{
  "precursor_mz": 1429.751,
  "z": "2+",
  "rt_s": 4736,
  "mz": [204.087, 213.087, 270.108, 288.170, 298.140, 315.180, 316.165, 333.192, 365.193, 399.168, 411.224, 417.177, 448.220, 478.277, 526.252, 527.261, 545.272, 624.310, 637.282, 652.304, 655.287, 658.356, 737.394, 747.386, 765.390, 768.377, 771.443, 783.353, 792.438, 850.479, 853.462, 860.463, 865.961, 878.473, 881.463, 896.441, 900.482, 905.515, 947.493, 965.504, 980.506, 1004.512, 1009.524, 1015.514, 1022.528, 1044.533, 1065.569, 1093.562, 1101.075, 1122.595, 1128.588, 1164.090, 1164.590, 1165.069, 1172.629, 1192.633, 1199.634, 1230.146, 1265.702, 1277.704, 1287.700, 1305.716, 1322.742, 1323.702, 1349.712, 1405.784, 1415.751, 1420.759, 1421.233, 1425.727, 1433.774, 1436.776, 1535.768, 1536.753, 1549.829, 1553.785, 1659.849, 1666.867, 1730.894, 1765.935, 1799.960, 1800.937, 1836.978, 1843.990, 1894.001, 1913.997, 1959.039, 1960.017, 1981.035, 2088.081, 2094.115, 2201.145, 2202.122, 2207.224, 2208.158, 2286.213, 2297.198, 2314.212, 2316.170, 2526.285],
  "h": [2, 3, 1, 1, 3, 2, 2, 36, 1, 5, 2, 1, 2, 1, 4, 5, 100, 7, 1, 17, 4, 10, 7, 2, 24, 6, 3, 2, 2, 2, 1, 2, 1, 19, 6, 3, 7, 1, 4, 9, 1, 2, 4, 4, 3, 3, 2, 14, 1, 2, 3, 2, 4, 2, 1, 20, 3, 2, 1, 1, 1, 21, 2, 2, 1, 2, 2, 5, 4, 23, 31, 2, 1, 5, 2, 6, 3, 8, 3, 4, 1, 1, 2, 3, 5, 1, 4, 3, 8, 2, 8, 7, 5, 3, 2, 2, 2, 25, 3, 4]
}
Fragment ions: y2 (333.192), y3 (448.220), y4 (545.272), y5 (658.356), y6 (771.443), y7 (900.482), y8 (1015.514), y9 (1128.588), y10 (1199.634), y12 (1425.727), y13 (1553.785), y14 (1666.867), y15 (1765.935), y16 (1836.978), y17 (1894.001), y17++ (947.493), y18 (1981.035), y19 (2094.115), y21++ (1172.629), b7 (652.304), b8 (765.390), b9 (878.473), b10 (965.504), b11 (1022.528), b12 (1093.562), b13 (1192.633), b14 (1305.716), b15 (1433.774), b18 (1730.894), b18++ (865.961), b19 (1843.990), b21++ (1044.533), b22 (2201.145), b22++ (1101.075), b23 (2314.212), y2-H2O (315.180), y2-NH3 (316.165), y4-H2O (527.261), y13-H2O (1535.768), y13-NH3 (1536.753), b3-H2O (270.108), b9-H2O (860.463), b11-H2O (1004.512), b14-H2O (1287.700), b23-NH3 (2297.198), a7 (624.310), a8 (737.394), a9 (850.479), a12 (1065.569), a15 (1405.784), precursor-NH3++ (1421.233), internal PD (213.087), internal PEA (298.140), internal IGGH (365.193), internal PDW (399.168), internal PEAL (411.224), internal PEALD (526.252)
Call: ASEIGGHILSGAVIQPEALDELIPDWK
Match confidence: very strong
Mods: none
Chemical formula: C129H204N32O41
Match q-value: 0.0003
From protein: Electron transfer flavoprotein-ubiquinone oxidoreductase (PSYICH_LOCUS3853, A0A9P0CIP4)
Protein positions: 89-115
Observed mass: 2857.487 Da
Order not fixed by the main ion series: A1-G6, P16-E17, W26-K27

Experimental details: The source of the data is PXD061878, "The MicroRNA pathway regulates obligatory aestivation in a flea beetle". Sample: Psylliodes chrysocephalus. Sample conditions: material: whole body, adult females (pool of 4). enzyme=trypsin. Spectra were recorded on Q Exactive using HCD fragmentation.